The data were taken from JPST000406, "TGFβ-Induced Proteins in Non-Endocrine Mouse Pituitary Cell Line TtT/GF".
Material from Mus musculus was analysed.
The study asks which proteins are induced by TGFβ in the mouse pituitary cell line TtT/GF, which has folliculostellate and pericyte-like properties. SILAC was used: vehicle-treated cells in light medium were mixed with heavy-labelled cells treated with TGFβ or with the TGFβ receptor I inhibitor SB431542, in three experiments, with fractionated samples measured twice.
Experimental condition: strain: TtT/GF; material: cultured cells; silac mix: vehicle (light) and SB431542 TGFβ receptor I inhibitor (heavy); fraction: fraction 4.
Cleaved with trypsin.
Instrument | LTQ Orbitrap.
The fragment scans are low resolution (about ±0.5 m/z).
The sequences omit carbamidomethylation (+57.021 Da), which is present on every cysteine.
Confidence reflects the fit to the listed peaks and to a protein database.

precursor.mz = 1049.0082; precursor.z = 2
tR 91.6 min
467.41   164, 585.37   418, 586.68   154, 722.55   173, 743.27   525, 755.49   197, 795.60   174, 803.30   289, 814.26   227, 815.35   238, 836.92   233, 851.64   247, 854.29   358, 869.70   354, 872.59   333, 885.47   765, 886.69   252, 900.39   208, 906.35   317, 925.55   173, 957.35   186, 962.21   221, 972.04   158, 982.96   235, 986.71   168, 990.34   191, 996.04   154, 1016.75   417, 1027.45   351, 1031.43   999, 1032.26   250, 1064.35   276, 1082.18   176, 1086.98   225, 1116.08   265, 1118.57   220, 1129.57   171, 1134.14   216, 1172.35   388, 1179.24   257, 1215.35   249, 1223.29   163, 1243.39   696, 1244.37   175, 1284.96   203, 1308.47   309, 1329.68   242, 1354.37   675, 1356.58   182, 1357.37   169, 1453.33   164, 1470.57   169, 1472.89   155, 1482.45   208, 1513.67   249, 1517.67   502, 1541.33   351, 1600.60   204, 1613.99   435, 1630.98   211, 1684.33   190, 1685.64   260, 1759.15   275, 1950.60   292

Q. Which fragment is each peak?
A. y8+ at 885.47; b13+ at 1354.37; y6+ at 743.27; b14+ at 1517.67; y14+ at 1613.99; y9+ at 1016.75; y11+ at 1308.47; b10-NH3+ at 1064.35; y7+ at 814.26; b9-H2O+ at 900.39; y4+ or b5-NH3+ at 467.41

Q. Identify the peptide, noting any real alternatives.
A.
#1 VNAQAAAYEYMAAYIENAK(+6.02) [confident, 99%]